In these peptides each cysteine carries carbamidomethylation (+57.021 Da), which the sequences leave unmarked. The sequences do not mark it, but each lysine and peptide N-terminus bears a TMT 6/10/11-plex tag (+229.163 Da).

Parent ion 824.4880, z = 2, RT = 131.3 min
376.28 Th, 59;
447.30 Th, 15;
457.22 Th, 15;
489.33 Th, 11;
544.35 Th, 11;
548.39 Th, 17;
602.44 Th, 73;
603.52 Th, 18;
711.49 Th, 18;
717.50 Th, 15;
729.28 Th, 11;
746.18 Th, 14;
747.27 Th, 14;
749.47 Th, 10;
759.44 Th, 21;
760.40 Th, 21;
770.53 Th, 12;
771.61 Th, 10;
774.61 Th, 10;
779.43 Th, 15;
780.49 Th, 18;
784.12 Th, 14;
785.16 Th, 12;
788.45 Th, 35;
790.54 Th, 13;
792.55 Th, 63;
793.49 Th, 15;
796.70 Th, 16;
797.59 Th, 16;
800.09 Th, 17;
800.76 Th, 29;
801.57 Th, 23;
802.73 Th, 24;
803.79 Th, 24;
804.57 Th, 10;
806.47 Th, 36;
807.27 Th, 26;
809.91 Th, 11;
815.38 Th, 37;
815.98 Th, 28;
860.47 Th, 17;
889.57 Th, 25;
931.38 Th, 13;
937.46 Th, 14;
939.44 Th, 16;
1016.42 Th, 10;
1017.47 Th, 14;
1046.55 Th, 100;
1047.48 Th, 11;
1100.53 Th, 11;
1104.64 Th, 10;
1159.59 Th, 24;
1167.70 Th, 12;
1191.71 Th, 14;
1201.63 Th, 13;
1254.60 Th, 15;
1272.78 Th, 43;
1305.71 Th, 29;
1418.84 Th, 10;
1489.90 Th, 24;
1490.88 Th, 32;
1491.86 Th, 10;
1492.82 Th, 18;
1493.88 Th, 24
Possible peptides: {"LNSSQTADLLK": 0.99}
Precursor error: +0.3 ppm
Share of listed intensity explained: 46%
Taxon: Mus musculus
Observed mass: 1646.961 Da
Annotation: 376.28: y1; 457.22: b2; 489.33: y2; 544.35: b3; 602.44: y3; 603.52: y3+i; 717.50: y4; 759.44: b5; 770.53: y5-H2O; 788.45: y5; 815.38: prec-H2O²⁺; 860.47: b6; 889.57: y6; 931.38: b7; 1017.47: y7; 1046.55: b8; 1047.48: b8+i; 1104.64: y8; 1159.59: b9; 1191.71: y9; 1254.60: b10-H2O; 1272.78: b10; 1305.71: y10

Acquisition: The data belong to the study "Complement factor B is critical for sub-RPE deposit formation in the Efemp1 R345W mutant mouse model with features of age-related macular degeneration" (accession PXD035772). Organism(s): Mus musculus. The peptides come from proteins digested with trypsin. Recorded with CID fragmentation (instrument: Orbitrap Fusion Lumos). The fragment scans are low resolution (about ±0.5 m/z).